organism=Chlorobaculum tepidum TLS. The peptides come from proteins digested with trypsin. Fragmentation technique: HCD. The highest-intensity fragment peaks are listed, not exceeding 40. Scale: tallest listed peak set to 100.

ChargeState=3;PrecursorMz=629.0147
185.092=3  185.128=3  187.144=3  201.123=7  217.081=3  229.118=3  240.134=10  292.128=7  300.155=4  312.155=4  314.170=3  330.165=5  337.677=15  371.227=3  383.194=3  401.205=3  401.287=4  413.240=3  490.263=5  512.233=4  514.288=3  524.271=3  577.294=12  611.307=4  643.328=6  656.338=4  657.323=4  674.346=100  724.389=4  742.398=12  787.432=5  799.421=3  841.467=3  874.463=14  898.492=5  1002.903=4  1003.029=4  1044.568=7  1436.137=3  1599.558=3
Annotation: y6 = 674.35 | y6++ = 337.68 | y8 = 874.46 | y5 = 577.29 | b7 = 742.40 | y10 = 1044.57 | b2 = 201.12 | b6 = 643.33 | b9 = 898.49 | y4 = 490.26 | b3 = 330.17 | y7 = 787.43 | AEV internal = 300.16 | y6-H2O = 656.34 | b3-H2O = 312.16 | y6-NH3 = 657.32 | b7-H2O = 724.39 | PS internal = 185.09 | SE internal = 217.08 | b5 = 514.29 | ELA internal = 314.17 | b8 = 841.47 | GLSI internal = 371.23 | EV internal = 229.12 | LAEV internal = 413.24 | SELA internal = 401.21 | LA internal = 185.13
Top candidate: LSELAEVVGLSIPSVSER
Estimated confidence: high, 98%
Mods: none; Molecular formula: C82H141N21O29; Mass error: +1.0 ppm; Matched intensity: 82%; Bonds covered: 12 of 17; From protein: Transcriptional regulator, AsnC family (CT1412, Q8KCK3); Organism: Chlorobaculum tepidum; Order taken from the database: L1-S2, L4-A5, V15-R18